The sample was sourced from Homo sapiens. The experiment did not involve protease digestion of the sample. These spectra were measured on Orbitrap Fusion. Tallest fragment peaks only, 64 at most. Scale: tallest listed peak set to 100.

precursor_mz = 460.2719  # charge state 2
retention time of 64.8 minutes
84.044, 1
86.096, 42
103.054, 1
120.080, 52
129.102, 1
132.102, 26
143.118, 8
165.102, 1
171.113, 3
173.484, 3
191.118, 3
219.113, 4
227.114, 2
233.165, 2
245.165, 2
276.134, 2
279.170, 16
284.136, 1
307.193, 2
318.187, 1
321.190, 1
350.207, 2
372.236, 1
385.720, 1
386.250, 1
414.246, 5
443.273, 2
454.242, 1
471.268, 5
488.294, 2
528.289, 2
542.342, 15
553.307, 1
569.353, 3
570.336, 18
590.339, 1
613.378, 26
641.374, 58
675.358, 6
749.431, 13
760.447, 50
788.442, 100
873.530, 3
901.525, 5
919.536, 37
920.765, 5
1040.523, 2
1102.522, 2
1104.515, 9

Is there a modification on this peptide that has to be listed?
None to report.

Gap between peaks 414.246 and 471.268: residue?
The distance between the peaks is 57.022, which fits the residue mass of glycine (G), 57.021.

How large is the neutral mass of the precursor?
The m/z less the proton mass (1.00728), all multiplied by 2, is 918.529 Da.

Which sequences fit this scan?
GLSRGVAFI (0.99)

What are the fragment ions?
788.442 (b(8)+) | 641.374 (b(7)+) | 120.080 (immonium F) | 760.447 (a(8)+) | 86.096 (immonium L/I) | 919.536 (p+) | 613.378 (a(7)+) | 132.102 (y(1)+) | 570.336 (b(6)+) | 279.170 (y(2)+) | 542.342 (a(6)+) | 749.431 (y(7)+) | 143.118 (a(2)+) | 471.268 (b(5)+) | 414.246 (b(4)+) | 219.113 (AF internal) | 191.118 (AF-CO internal) | 171.113 (b(2)+) | 443.273 (a(5)+) | 350.207 (y(3)+) | 454.242 (b(5)-NH3+) | 553.307 (b(6)-NH3+) | 385.720 (b(8)-H2O++) | 386.250 (a(4)+) | 321.190 (b(7)++)

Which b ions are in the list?
b2, b4, b5, b6, b7 and b8.